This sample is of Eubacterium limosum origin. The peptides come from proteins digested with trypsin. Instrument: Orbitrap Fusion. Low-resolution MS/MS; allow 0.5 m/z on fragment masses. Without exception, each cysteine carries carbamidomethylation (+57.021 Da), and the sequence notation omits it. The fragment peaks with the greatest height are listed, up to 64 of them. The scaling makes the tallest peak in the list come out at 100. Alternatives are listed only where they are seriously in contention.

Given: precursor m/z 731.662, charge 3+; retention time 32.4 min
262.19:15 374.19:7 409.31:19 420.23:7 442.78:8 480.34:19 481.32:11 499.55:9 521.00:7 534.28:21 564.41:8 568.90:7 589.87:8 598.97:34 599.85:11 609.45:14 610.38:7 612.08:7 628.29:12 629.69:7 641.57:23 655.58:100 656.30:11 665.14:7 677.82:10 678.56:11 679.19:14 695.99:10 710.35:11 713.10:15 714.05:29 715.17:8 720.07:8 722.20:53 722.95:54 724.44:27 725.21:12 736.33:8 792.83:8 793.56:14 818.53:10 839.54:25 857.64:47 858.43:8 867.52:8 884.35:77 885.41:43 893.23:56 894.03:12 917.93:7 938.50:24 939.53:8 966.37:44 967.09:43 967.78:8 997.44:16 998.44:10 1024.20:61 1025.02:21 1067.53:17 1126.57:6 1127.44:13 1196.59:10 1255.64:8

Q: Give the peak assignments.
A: 262.19 [y2], 409.31 [y3], 480.34 [y4], 609.45 [y5], 724.44 [y6], 884.35 [y7], 442.78 [y7^2], 997.44 [y8], 499.55 [y8^2], 1126.57 [y9], 1255.64 [y10], 628.29 [y10^2], 677.82 [y11^2], 839.54 [b7], 938.50 [b8], 1067.53 [b9], 534.28 [b9^2], 1196.59 [b10], 598.97 [b10^2], 655.58 [b11^2], 792.83 [b13^2], 857.64 [b14^2], 893.23 [b15^2], 966.37 [b16^2], 1024.20 [b17^2], 867.52 [y7-NH3], 589.87 [b10-H2O^2], 610.38 [y5+i], 885.41 [y7+i], 939.53 [b8+i], 998.44 [y8+i]

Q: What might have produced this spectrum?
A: FGDKEYVVEELCDEAFDK [99%]

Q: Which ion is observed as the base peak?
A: You are looking at b11^2 at m/z 655.58, which corresponds to the first 11 residues (FGDKEYVVEEL), charge 2+.

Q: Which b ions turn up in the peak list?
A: b7, b8, b9, b10, b11, b13, b14, b15, b16 and b17.

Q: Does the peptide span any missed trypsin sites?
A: 1 skipped, after K4.